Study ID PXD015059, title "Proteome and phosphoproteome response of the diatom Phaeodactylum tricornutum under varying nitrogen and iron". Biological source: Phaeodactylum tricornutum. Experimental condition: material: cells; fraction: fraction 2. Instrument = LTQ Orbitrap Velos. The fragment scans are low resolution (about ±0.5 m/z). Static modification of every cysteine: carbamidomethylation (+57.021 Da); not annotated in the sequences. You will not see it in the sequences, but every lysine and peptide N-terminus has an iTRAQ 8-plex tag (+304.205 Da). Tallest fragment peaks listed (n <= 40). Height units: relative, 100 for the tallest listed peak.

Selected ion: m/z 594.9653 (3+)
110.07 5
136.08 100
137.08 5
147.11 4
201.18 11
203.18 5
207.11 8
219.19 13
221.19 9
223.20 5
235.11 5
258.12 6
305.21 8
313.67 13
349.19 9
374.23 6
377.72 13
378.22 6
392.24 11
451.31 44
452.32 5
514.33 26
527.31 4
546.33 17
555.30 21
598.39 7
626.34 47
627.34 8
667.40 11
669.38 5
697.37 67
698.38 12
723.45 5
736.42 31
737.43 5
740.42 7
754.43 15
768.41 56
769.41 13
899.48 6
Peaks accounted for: 136.08 imm Y, 377.72 b4-H3PO4²⁺, 451.31 y1, 452.32 y1 13C, 546.33 y6²⁺, 598.39 y2, 669.38 y3, 754.43 b4-H3PO4, 768.41 y4, 769.41 y4 13C
Sequence: S[+79.9663]GYCYVAFK (high, 90%); else SGY[+79.9663]CYVAFK (very low, 5%)
Positional isomers that this scan does not fully resolve.
Mods: phosphorylation on S1; Theoretical neutral mass: 1781.8673 Da; Matched intensity: 42%; Measured neutral mass: 1781.874 Da